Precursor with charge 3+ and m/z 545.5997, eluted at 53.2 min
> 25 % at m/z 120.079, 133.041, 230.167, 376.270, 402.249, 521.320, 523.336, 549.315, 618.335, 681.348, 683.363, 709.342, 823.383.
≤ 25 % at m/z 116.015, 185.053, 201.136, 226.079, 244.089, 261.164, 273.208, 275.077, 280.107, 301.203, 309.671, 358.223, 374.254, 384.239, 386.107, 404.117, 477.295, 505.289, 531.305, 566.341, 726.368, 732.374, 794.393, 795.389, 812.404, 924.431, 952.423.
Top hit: [TMT6plex]-ATFC[Carbamidomethyl]NEC[Carbamidomethyl]FK[TMT6plex]
Probability: 0.99
Mods: a TMT 6/10/11-plex tag on the N-terminus, carbamidomethylation on C4, carbamidomethylation on C7 and a TMT 6/10/11-plex tag on K9 | Formula: C66[13C]8H113N15[15N]2O20S2 | Protein: Tripartite motif-containing protein 46 (Trim46, Q7TNM2) | Protein positions: 191-199 | Measured neutral mass: 1633.777 Da
Identified fragments: 120.079 is imm F; 133.041 is imm C(cam); 226.079 is internal-NE-H2O; 230.167 is whole tag; 244.089 is internal-NE; 273.208 is a1; 275.077 is internal-C[Carbamidomethyl]N; 301.203 is b1; 374.254 is a2; 376.270 is y1; 384.239 is b2-H2O; 386.107 is internal-C[Carbamidomethyl]NE-H2O; 402.249 is b2; 404.117 is internal-C[Carbamidomethyl]NE; 521.320 is a3; 523.336 is y2; 531.305 is b3-H2O; 549.315 is b3; 681.348 is a4; 683.363 is y3; 709.342 is b4; 794.393 is y4-H2O; 795.389 is a5; 812.404 is y4; 823.383 is b5; 924.431 is a6; 952.423 is b6

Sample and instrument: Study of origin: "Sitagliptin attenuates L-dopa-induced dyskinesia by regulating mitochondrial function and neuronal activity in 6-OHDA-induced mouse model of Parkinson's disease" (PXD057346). Material from Mus musculus was analysed. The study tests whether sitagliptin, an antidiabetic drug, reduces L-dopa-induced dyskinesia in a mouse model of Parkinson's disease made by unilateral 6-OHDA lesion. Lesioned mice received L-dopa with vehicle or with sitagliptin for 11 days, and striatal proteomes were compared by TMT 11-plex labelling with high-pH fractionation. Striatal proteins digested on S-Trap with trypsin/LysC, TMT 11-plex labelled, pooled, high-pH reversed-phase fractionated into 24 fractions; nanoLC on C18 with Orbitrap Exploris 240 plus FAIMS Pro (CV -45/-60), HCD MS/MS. Protease: trypsin. Mass spectrometer Orbitrap Exploris 240, fragmentation HCD.